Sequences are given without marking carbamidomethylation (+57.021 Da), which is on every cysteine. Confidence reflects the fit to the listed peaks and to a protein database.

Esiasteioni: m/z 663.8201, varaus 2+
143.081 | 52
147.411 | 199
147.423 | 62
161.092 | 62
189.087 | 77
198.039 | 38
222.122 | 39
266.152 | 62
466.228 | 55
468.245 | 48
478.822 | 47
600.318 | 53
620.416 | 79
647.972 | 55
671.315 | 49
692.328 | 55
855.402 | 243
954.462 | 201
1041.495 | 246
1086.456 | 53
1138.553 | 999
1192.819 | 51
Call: STPSVYSHYTGK
Match probability: 0.99
Elemental formula: C59H87N15O20 | Theoretical neutral mass: 1325.6252 Da | Share of listed intensity explained: 70% | Observed mass: 1325.626 Da | Order taken from the database: S1-T2, S7-H8, Y9-K12
Labelled peaks: y10 1138.553; y9 1041.495; y7 855.402; y8 954.462; b2 189.087; a2 161.092; y6 692.328; internal PSVYSH 671.315; y4 468.245

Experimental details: Species in the dataset: Spodoptera frugiperda and Trichoplusia ni. Conditions of this sample: strain: High Five; material: cells; extract: tryptic peptides, high pH reversed-phase prefractionated; method: MaxQuant Andromeda peak list, HCD FTMS. Peptides were generated by digestion with trypsin. Fragment peaks have been charge-reduced to 1+ wherever their charge could be determined.